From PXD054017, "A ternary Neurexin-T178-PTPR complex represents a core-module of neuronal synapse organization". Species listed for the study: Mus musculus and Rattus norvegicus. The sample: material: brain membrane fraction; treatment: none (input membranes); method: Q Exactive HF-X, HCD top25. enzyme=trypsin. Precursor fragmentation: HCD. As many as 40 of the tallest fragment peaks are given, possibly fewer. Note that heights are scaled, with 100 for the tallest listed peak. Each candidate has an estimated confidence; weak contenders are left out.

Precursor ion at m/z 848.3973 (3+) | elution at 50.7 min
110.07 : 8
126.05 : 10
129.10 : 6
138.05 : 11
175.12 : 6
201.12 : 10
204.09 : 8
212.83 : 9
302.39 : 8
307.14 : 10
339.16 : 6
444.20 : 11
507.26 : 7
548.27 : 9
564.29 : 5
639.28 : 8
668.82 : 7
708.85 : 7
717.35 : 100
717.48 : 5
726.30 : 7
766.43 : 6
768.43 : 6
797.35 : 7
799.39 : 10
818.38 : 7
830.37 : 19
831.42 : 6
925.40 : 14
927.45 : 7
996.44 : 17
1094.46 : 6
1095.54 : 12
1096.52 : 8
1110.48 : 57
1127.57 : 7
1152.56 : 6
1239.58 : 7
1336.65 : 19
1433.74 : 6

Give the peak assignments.
y2 = 307.14 | y3 = 444.20 | y7 = 799.39 | y9 = 927.45 | y11 = 1095.54 | y11^2 = 548.27 | y12 = 1152.56 | y13 = 1239.58 | y14 = 1336.65 | y14^2 = 668.82 | y15^2 = 717.35 | b6 = 639.28 | b7 = 726.30 | b8 = 797.35 | b9 = 925.40 | b10 = 996.44 | b11 = 1110.48 | y1-18 = 129.10 | y15-17^2 = 708.85 | a2 = 201.12 | internal PPSG = 339.16 | internal PPSGPA = 507.26 | immonium H = 110.07 | y11 isotope = 1096.52

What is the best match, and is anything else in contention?
DLSEGHSAQANPPSGPAGAGNALHC[+57.0215]K
Estimated confidence: secure

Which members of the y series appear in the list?
y2, y3, y7, y9, y11, y12, y13, y14 and y15.

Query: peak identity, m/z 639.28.
m/z 639.28 represents b6, namely the first 6 residues (DLSEGH), charge 1+.

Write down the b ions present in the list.
b6, b7, b8, b9, b10 and b11.

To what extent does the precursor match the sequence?
The error is +3.2 ppm relative to the theoretical m/z of 848.3946.